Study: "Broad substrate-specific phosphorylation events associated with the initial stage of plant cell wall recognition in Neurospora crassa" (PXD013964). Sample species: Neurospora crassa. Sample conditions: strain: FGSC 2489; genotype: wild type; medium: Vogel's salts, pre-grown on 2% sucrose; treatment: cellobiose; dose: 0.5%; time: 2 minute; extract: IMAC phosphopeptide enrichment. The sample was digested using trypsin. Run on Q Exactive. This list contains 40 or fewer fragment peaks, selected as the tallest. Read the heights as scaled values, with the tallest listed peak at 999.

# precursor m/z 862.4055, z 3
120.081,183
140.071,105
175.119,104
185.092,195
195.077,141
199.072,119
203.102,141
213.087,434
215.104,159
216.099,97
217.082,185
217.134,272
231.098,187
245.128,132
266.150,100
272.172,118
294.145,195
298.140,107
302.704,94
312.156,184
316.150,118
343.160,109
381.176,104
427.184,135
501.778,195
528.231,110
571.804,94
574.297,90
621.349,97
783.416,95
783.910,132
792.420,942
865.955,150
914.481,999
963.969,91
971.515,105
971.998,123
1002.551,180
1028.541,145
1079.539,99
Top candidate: ETVDTNPFPSSAVAS[Phospho]PTTAGRFPR
Reliability: fairly high
Molecular formula: C109H170N31O40P; Monoisotopic mass: 2584.1959 Da; Error: -0.5 ppm; Share of listed intensity explained: 78%; Backbone bonds with an ion: 4 of 23; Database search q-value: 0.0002; Protein match: GYF domain-containing protein (NCU09657, Q7S266); Position in protein: 251-274; Species: Neurospora crassa; Residues the ladder does not order: E1-T2, V3-S15, P16-F22
Labelled peaks: y1 +R = 175.119 | y2 +P = 272.172 | y9 = 1002.551 | y9(2+) = 501.778 | b2 +ET = 231.098 | y11-H3PO4(2+) = 571.804 | y16-H3PO4(2+) = 792.420 | y17-H3PO4(2+) = 865.955 | y18-H3PO4(2+) = 914.481 | y21-H3PO4(2+) = 1079.539 | b2-H2O = 213.087 | b3-H2O = 312.156 | b4-H2O = 427.184 | b5-H2O = 528.231 | a2 = 203.102 | internal PS = 185.092 | internal DT-H2O = 199.072 | internal VD = 215.104 | internal TN = 216.099 | internal DT = 217.082 | internal PF-CO = 217.134 | internal PF = 245.128 | internal TVD-H2O = 298.140 | internal TVD = 316.150 | internal PSSA = 343.160 | imm(F) = 120.081